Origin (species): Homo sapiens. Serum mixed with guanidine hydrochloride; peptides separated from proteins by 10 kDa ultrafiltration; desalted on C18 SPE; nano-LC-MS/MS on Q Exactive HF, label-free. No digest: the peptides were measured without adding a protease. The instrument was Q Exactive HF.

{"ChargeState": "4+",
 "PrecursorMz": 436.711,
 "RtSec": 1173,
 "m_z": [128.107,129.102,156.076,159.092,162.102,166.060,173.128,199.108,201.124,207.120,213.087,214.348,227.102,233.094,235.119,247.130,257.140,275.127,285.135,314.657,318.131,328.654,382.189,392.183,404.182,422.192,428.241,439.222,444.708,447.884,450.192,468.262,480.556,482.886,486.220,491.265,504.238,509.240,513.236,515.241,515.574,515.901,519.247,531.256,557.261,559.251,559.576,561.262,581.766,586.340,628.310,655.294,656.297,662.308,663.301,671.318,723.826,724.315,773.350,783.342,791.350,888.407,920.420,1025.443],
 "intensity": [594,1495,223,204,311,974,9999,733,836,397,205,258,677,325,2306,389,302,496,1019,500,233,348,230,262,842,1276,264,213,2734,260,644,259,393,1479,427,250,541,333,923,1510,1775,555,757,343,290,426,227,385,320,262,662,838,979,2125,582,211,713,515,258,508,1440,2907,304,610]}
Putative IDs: {"SLPHFHHPETSRPDS": 0.99}
Mods: none; Share of listed intensity explained: 76%; Protein match: Dematin (DMTN, Q08495); Organism: Homo sapiens; Observed mass: 1742.815 Da; Order not fixed by the main ion series: S1-L2, S11-R12, P13-S15
Annotated peaks: a2 (173.128), internal PE-CO (199.108), b2 (201.124), internal PH-CO (207.120), internal PD (213.087), internal PE (227.102), internal PH (235.119), internal HH-CO (247.130), internal HF-CO (257.140), internal HH (275.127), internal HF (285.135), y3 (318.131), internal PHF (382.189), internal HFH (422.192), y8 2+ (444.708), y12 3+ (482.886), y9-H2O 2+ (504.238), y9 2+ (513.236), y13 3+ (515.241), y13 3+ isotope (515.574), y13 3+ 2nd isotope (515.901), internal PHFH (519.247), internal HFHH (559.251), y5 (561.262), y10 2+ (581.766), y11 2+ (655.294), internal PHFHH (656.297), y6 (662.308), y6 isotope (663.301), y12 2+ (723.826), y7-H2O (773.350), y7 (791.350), y8 (888.407), y9 (1025.443)